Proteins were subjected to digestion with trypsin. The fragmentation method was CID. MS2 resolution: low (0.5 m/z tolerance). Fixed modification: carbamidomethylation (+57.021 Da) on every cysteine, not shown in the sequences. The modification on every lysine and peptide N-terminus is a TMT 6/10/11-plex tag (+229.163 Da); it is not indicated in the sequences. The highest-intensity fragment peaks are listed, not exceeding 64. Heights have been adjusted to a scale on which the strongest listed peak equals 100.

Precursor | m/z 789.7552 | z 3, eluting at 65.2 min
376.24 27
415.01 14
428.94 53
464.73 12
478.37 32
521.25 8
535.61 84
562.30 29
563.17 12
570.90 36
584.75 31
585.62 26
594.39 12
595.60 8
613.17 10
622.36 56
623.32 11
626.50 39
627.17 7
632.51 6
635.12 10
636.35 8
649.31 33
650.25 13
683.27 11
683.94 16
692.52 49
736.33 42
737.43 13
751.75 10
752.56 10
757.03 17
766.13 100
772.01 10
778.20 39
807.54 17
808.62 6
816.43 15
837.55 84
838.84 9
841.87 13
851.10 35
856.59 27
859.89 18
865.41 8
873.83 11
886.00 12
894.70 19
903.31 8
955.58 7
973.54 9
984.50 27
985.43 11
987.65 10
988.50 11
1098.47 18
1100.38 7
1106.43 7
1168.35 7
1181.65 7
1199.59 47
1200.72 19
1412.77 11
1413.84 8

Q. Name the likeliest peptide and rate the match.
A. TAGYPHVNVTNFTSSWK 99%

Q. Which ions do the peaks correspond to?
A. y1 (376.24) | b6^2 (428.94) | b7^2 (478.37) | b8^2 (535.61) | y2 (562.30) | y2 iso1 (563.17) | b9^2 (584.75) | a4 (594.39) | b4 (622.36) | b4 iso1 (623.32) | b10-18^2 (626.50) | y3-17 (632.51) | b10^2 (635.12) | y3 (649.31) | y3 iso1 (650.25) | b11^2 (692.52) | y4 (736.33) | y4 iso1 (737.43) | b12^2 (766.13) | b13-18^2 (807.54) | y5 (837.55) | b14-18^2 (851.10) | b6 (856.59) | b14^2 (859.89) | y13^2 (873.83) | b15^2 (903.31) | b7 (955.58) | y6 (984.50) | y6 iso1 (985.43) | b16-18^2 (987.65) | y7 (1098.47) | b9 (1168.35) | y8-18 (1181.65) | y8 (1199.59) | y8 iso1 (1200.72) | y10 (1412.77) | y10 iso1 (1413.84)

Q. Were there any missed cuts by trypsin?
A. There are none.